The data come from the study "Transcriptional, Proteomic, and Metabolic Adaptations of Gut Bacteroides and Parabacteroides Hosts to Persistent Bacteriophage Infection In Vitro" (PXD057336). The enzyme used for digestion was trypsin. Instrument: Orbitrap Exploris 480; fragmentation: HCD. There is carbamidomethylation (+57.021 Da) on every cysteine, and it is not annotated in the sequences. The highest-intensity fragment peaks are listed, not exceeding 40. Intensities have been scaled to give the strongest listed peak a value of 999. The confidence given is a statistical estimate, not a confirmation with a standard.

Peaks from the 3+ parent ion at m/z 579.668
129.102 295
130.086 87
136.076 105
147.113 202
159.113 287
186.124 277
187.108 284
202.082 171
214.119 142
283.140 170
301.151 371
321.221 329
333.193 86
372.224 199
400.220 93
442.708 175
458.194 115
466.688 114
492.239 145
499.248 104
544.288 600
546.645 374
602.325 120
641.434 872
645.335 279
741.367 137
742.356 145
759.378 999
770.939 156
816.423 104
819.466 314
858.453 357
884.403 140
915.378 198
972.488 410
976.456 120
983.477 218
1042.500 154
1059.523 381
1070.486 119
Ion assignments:
* 129.102 = y1-H2O
* 130.086 = y1-NH3
* 147.113 = y1
* 321.221 = y6++
* 492.239 = b10++
* 546.645 = y16+++
* 641.434 = y6
* 645.335 = b13-NH3++
* 770.939 = y15++
* 819.466 = y16++
* 983.477 = b10
Candidate: VPGDKQTGAEIPLGVKK
Confidence in the match: 90%
Molecular formula: C77H133N21O24
Theoretical neutral mass: 1735.9832 Da
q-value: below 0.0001
Order not shown by the fragments: G3-E10, P12-K16
Likely co-fragmented peptide: VSNVNTPNWK [z=2] - b2 187.108, b3 301.151, y2 333.193, b4 400.220, y4 544.288, y6 759.378, y8 972.488, y9 1059.523